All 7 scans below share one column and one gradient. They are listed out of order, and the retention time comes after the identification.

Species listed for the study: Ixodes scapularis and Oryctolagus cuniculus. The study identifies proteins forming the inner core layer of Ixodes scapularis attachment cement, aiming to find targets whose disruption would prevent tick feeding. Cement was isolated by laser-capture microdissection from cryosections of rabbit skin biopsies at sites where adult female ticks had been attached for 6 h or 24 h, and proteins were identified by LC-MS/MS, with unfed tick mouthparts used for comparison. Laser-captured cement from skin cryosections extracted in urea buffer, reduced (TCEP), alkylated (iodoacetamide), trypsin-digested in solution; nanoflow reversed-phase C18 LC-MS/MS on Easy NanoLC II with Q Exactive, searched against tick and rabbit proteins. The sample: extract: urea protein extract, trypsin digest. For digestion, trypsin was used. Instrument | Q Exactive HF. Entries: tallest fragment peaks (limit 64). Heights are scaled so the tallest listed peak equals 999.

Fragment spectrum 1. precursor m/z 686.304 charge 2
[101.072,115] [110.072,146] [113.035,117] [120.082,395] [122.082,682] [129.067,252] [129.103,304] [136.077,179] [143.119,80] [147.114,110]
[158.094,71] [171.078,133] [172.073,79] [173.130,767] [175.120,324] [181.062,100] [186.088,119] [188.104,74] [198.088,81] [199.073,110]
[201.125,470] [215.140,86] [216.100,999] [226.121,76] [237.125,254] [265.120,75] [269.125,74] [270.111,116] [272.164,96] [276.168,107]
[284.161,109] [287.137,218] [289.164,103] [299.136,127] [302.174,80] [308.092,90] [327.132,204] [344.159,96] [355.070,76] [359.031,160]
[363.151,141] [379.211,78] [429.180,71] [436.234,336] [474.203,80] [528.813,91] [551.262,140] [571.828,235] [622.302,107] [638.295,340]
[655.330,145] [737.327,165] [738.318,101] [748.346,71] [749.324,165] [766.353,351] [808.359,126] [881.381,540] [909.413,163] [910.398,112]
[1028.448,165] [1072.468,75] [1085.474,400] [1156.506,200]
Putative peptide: TNAGFDQSDFNR - 0.99
Labelled peaks:
101.072,imm. Q
120.082,imm. F
129.067,internal-AG
158.094,y1-NH3
175.120,y1
186.088,internal-NA
188.104,a2
198.088,b2-H2O
199.073,b2-NH3
216.100,b2
269.125,b3-H2O
270.111,b3-NH3
287.137,b3
289.164,y2
327.132,b4-NH3
344.159,b4
436.234,y3
474.203,b5-NH3
551.262,y4
638.295,y5
748.346,y6-H2O
749.324,y6-NH3
766.353,y6
881.381,y7
1028.448,y8
1085.474,y9
1156.506,y10
Elution time: 60.2 minutes

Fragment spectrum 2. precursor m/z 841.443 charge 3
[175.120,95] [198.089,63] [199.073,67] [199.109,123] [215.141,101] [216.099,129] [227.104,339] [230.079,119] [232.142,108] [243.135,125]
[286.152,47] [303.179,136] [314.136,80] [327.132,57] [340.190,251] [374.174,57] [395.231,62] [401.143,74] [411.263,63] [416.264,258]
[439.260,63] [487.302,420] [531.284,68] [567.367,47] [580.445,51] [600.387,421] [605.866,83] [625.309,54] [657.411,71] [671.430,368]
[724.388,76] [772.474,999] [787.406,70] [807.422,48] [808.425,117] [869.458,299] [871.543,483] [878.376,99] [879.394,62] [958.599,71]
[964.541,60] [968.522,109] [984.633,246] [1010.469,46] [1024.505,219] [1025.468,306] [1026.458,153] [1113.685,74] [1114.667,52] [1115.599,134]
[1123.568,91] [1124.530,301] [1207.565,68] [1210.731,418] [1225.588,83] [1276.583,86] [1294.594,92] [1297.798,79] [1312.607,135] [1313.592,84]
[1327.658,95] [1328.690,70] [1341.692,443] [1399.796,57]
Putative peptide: NDGNPATHAFVTSPELVTALAIAGR - 0.99
Labelled peaks:
175.120,y1
199.109,internal-PE-CO
215.141,internal-EL-CO
227.104,internal-PE
230.079,b2
232.142,y2
243.135,internal-EL
286.152,y3-NH3
303.179,y3
314.136,internal-SPE
340.190,internal-PEL
401.143,b4
416.264,y4
439.260,internal-PELV
487.302,y5
600.387,y6
605.866,y12^2
671.430,y7
772.474,y8
871.543,y9
878.376,b9
984.633,y10
1113.685,y11
1124.530,b11
1207.565,b12-H2O
1210.731,y12
1294.594,b13-H2O
1312.607,b13
Elution time: 108.9 minutes

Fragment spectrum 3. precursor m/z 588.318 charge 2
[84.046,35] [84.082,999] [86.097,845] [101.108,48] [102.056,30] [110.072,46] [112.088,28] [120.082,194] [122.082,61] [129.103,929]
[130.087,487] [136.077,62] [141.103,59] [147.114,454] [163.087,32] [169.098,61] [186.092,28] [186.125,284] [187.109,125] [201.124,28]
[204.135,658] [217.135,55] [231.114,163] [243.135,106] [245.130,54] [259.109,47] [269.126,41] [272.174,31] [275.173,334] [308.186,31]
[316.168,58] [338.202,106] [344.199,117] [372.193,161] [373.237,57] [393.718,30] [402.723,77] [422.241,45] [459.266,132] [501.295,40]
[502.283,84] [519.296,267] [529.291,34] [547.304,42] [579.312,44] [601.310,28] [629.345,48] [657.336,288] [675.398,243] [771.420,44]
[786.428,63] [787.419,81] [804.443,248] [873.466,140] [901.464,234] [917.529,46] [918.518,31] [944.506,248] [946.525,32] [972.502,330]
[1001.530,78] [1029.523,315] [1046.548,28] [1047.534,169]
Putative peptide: [Gln->pyro-Glu]-QFIERPFAGK - 0.99
Labelled peaks:
84.046,a1
84.082,imm. K-NH3
86.097,imm. L/I
101.108,imm. K
102.056,imm. E
112.088,imm. R-NH3
120.082,imm. F
129.103,y1-H2O
130.087,y1-NH3
147.114,y1
186.125,y2-H2O
187.109,y2-NH3
204.135,y2
217.135,internal-PF-CO
231.114,a2
243.135,internal-IE
245.130,internal-PF
259.109,b2
275.173,y3
316.168,internal-PFA
338.202,y6^2
344.199,a3
372.193,b3
393.718,y7-H2O^2
402.723,y7^2
422.241,y4
459.266,y8^2
519.296,y5
579.312,parent-H2O^2
629.345,a5
657.336,b5
675.398,y6
786.428,y7-H2O
787.419,y7-NH3
804.443,y7
873.466,a7
901.464,b7
917.529,y8
944.506,a8
972.502,b8
1001.530,a9
1029.523,b9
Elution time: 83.7 minutes

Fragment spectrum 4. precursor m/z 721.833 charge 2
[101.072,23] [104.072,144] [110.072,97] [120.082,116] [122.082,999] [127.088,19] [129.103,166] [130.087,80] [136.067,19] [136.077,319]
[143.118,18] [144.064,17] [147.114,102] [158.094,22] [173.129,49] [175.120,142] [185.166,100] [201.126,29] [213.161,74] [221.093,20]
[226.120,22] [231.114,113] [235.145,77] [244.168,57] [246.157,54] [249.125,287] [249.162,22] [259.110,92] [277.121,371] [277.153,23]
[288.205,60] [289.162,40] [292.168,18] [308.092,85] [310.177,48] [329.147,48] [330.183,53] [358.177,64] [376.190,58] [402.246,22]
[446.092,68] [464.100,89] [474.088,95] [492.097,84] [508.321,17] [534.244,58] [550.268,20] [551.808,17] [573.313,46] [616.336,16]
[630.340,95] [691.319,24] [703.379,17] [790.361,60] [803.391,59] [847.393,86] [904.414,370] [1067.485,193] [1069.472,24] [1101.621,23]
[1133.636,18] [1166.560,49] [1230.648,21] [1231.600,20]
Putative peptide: EFVYGGC[Carbamidomethyl]GGNLNR - 0.99
Labelled peaks:
120.082,imm. F
136.077,imm. Y
158.094,y1-NH3
175.120,y1
221.093,internal-YG
249.125,a2
259.110,b2-H2O
277.121,b2
289.162,y2
358.177,b3-H2O
376.190,b3
402.246,y3
534.244,y10^2
573.313,y5
630.340,y6
790.361,y7
847.393,y8
904.414,y9
1067.485,y10
1166.560,y11
Elution time: 65.3 minutes

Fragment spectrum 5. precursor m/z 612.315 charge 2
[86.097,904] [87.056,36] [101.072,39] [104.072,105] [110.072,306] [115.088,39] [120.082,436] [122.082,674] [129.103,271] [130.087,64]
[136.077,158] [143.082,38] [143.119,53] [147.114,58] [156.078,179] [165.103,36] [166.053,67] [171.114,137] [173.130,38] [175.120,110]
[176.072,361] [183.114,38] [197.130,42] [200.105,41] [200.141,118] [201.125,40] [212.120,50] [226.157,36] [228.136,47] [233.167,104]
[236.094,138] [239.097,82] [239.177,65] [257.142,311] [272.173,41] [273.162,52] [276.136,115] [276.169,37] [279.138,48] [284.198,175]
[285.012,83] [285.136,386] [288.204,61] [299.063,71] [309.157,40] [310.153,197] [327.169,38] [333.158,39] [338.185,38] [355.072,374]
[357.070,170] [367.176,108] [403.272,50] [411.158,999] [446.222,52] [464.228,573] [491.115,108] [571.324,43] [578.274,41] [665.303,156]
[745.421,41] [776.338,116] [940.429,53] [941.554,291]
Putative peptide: LGLFQSNPGPGH - 0.99
Labelled peaks:
86.097,imm. L/I
87.056,imm. N
101.072,imm. Q
110.072,imm. H
120.082,imm. F
143.119,a2
156.078,y1
171.114,b2
284.198,b3
309.157,internal-PGPG
310.153,y3
333.158,y7^2
367.176,y4
464.228,y5
578.274,y6
665.303,y7
776.338,y8-NH3
940.429,y9
Elution time: 79.2 minutes

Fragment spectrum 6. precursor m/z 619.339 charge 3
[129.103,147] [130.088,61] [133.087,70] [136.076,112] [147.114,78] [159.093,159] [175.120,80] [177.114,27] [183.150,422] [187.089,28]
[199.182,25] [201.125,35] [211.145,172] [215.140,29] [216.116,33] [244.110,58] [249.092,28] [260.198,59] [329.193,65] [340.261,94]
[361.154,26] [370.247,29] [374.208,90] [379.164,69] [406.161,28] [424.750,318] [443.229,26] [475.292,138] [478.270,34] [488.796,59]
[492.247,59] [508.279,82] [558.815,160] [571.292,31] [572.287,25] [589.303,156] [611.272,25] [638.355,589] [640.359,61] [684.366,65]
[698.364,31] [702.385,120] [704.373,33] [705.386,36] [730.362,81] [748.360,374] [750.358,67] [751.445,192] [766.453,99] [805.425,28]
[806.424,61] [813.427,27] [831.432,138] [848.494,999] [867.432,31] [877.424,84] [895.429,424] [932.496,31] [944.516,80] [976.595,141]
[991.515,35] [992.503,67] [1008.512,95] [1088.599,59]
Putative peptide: KM[Oxidation]TLEEFLPIYSQIK - 0.99
Labelled peaks:
129.103,y1-H2O
130.088,y1-NH3
136.076,imm. Y
147.114,y1
183.150,internal-LP-CO
211.145,internal-LP
215.140,internal-TL
249.092,internal-M[Oxidation]T
260.198,y2
361.154,internal-YSQ-H2O
370.247,y3-H2O
374.208,internal-PIY
379.164,internal-YSQ
406.161,internal-EEF
424.750,y7^2
475.292,y4
492.247,internal-IYSQ
589.303,internal-PIYSQ
638.355,y5
684.366,b6-CH4SO
702.385,internal-PIYSQI
748.360,b6
751.445,y6
831.432,b7-CH4SO
848.494,y7
867.432,a7
877.424,b7-H2O
895.429,b7
944.516,b8-CH4SO
1008.512,b8
Elution time: 109.1 minutes

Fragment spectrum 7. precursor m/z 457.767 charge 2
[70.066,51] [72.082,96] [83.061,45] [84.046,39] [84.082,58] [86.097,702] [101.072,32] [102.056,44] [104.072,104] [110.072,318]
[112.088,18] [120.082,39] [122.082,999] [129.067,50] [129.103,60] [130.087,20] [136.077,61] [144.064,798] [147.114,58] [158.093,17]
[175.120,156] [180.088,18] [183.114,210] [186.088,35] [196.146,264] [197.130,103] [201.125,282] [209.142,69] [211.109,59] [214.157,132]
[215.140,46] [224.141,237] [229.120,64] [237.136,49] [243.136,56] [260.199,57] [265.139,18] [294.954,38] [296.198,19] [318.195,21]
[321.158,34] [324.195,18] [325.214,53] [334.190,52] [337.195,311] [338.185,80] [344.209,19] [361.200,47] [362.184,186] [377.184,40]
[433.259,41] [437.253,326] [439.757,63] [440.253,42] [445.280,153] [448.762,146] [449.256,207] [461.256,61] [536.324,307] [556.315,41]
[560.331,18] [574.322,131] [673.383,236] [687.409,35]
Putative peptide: QLHVVYR - 0.99
Labelled peaks:
72.082,imm. V
84.046,imm. Q-NH3
86.097,imm. L/I
101.072,a1
110.072,imm. H
112.088,imm. R-NH3
136.077,imm. Y
158.093,y1-NH3
175.120,y1
209.142,internal-HV-CO
214.157,a2
224.141,b2-H2O
237.136,internal-HV
321.158,y2-NH3
337.195,y5^2
338.185,y2
361.200,b3-H2O
362.184,b3-NH3
437.253,y3
448.762,parent-H2O^2
449.256,parent-NH3^2
461.256,b4-NH3
536.324,y4
673.383,y5
Elution time: 50.0 minutes